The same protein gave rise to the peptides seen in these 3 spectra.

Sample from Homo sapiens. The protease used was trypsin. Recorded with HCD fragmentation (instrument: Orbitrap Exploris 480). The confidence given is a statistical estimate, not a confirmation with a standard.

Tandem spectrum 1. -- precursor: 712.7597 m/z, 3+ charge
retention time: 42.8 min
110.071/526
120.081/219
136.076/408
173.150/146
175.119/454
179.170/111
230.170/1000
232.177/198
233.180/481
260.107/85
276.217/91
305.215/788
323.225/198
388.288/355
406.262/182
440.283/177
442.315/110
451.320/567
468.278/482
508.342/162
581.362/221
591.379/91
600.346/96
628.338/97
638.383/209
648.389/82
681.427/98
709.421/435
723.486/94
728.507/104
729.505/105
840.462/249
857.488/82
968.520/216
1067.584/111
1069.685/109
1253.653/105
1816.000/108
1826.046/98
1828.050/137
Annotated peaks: [(136.076, "immonium Y"), (260.107, "internal GAM"), (305.215, "whole tag"), (440.283, "a1+"), (442.315, "y2++"), (451.320, "y1+"), (468.278, "b1+"), (581.362, "b2+"), (638.383, "b3+"), (681.427, "a4+"), (709.421, "b4+"), (840.462, "b5+"), (968.520, "b6+"), (1067.584, "b7+"), (1069.685, "y4+"), (1253.653, "b9+")]
Putative peptide: (+304.21)-YLGAMQVADK(+304.21)K(+304.21)
Confidence: 0.99
Runners-up: none found

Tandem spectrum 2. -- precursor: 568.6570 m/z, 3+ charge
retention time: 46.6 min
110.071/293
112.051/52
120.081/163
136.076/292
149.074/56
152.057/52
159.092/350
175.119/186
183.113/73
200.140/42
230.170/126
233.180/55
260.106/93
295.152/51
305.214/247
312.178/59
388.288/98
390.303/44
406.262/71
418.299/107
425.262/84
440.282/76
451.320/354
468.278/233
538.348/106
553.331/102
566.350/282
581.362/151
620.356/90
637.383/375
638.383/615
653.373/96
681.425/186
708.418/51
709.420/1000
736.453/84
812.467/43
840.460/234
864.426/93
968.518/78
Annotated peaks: [(136.076, "immonium Y"), (260.106, "internal MQ"), (305.214, "whole tag"), (440.282, "a1+"), (451.320, "y1+"), (468.278, "b1+"), (566.350, "y2+"), (581.362, "b2+"), (620.356, "y3-NH3+"), (637.383, "y3+"), (638.383, "b3+"), (681.425, "a4+"), (709.420, "b4+"), (736.453, "y4+"), (812.467, "a5+"), (840.460, "b5+"), (968.518, "b6+")]
Putative peptide: (+304.21)-YLGAMQVADK(+304.21)
Confidence: 0.99
Runners-up: none found

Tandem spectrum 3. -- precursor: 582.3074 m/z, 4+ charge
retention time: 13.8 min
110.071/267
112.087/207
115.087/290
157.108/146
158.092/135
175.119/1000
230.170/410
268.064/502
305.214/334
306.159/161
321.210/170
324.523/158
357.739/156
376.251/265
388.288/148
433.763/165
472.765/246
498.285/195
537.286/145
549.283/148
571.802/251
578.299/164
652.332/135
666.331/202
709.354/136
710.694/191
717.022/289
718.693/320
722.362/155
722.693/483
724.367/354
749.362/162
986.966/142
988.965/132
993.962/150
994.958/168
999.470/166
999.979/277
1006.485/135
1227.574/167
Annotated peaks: [(112.087, "immonium R-NH3"), (157.108, "y1-H2O+"), (158.092, "y1-NH3+"), (175.119, "y1+"), (305.214, "whole tag"), (306.159, "y2+"), (357.739, "b3++"), (433.763, "y4++"), (472.765, "b5++"), (498.285, "y5++"), (537.286, "b6++"), (666.331, "b8++"), (749.362, "y9++")]
Putative peptide: (+304.21)-RPRDDEEEEQK(+304.21)MR
Confidence: 0.99
Runners-up: none found

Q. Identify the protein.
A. Beta-catenin-like protein 1 (CTNNBL1, Q8WYA6).

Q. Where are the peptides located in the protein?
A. RPRDDEEEEQKMR (17-29), YLGAMQVADK (448-457), YLGAMQVADKK (448-458).

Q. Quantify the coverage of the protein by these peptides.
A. 24 of the 563 residues, or 4%.